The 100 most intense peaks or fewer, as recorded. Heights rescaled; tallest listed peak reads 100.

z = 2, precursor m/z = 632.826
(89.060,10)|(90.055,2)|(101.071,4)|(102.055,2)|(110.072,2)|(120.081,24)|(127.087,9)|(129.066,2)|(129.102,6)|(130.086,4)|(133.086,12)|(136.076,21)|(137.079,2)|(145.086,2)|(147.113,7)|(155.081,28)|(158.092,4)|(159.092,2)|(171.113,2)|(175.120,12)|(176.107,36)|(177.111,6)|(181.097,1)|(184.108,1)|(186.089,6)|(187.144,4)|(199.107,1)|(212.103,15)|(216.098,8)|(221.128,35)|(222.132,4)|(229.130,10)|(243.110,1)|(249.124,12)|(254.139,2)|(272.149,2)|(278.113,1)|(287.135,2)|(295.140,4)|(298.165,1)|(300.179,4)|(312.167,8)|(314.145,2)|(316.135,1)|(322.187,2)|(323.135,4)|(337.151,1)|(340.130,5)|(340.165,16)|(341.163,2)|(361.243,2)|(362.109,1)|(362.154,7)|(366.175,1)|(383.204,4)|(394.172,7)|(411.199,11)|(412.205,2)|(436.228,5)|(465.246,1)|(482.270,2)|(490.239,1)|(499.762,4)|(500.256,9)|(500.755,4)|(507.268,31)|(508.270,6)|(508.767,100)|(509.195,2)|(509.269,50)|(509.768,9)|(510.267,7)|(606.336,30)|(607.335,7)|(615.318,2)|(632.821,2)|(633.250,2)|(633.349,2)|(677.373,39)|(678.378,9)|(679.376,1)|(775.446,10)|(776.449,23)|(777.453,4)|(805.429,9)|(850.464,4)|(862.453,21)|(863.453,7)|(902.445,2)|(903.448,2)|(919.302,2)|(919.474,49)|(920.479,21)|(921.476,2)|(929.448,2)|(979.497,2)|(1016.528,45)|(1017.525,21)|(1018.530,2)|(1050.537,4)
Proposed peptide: FTPGGQAVANFR (firm)
Modified residues: none
Monoisotopic mass: 1263.6360 Da
Matched intensity: 70%
Bond coverage: 10 of 11
Residues whose order the peaks leave open: F1-T2
Assignments:
mz,ion
175.120,y1
322.187,y2
436.228,y3
507.268,y4
606.336,y5
677.373,y6
805.429,y7
862.453,y8
919.474,y9
1016.528,y10
508.767,y10 2+
249.124,b2
158.092,y1-NH3
490.239,y4-NH3
902.445,y9-NH3
500.256,y10-NH3 2+
221.128,a2
632.821,p 2+
127.087,int PG-CO
155.081,int PG
171.113,int AV
181.097,int TP-H2O
186.089,int GQ
199.107,int TP
212.103,int PGG
243.110,int GGQ
314.145,int GGQA
411.199,int PGGQA
510.267,int PGGQAV
101.071,imm(Q)
120.081,imm(F)
222.132,a2 isotope
412.205,int PGGQA isotope
500.755,y10-NH3 2+ isotope
508.270,y4 isotope
509.269,y10 2+ isotope
509.768,y10 2+ 2nd isotope
607.335,y5 isotope
678.378,y6 isotope
679.376,y6 2nd isotope
863.453,y8 isotope
903.448,y9-NH3 isotope
920.479,y9 isotope
921.476,y9 2nd isotope
1017.525,y10 isotope
1018.530,y10 2nd isotope

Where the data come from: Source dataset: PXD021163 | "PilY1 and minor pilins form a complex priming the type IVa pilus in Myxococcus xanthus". This one is from Myxococcus xanthus DK 1622. Digestion of the proteins employed trypsin. Data acquired on Q Exactive.